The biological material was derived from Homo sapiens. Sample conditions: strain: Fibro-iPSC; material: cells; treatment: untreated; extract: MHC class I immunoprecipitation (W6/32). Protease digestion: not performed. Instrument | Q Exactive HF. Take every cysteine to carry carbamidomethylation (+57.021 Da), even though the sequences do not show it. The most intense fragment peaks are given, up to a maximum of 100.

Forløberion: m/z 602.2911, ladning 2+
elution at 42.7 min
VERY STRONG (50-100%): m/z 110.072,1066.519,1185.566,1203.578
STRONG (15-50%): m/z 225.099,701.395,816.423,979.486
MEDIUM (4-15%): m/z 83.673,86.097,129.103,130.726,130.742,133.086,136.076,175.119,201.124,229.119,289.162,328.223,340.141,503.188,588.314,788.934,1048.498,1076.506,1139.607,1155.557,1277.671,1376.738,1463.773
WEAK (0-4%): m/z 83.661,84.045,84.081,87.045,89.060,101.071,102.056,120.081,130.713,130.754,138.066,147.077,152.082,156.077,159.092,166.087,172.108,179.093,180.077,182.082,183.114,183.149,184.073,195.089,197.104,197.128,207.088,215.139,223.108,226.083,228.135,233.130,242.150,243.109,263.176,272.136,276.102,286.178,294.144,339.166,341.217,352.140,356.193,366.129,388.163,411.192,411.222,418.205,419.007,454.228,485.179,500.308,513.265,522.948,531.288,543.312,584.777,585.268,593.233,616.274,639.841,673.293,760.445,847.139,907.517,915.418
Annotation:
* 84.045 = imm(E-H2O)
* 86.097 = imm(L/I)
* 102.056 = imm(E)
* 110.072 = imm(H)
* 136.076 = imm(Y)
* 175.119 = y1
* 197.104 = a2
* 201.124 = int(DL-CO)
* 207.088 = b2-H2O
* 225.099 = b2
* 229.119 = int(DL)
* 272.136 = y2-NH3
* 289.162 = y2
* 366.129 = int(SYD)
* 388.163 = b3
* 418.205 = y3
* 485.179 = b4-H2O
* 503.188 = b4
* 531.288 = y4
* 588.314 = y5
* 616.274 = b5
* 673.293 = b6
* 701.395 = y6
* 816.423 = y7
* 915.418 = b8
* 979.486 = y8
* 1048.498 = y9-H2O
* 1066.519 = y9
* 1203.578 = precursor
Peptide matches:
* HSYDLGIENR (prob. 0.99)
Formula: C51H78N16O18; Calculated monoisotopic mass: 1202.5680 Da; Mass error: -0.3 ppm; Intensity explained: 61%; Cleavages seen: 9 of 9; Measured neutral mass: 1202.568 Da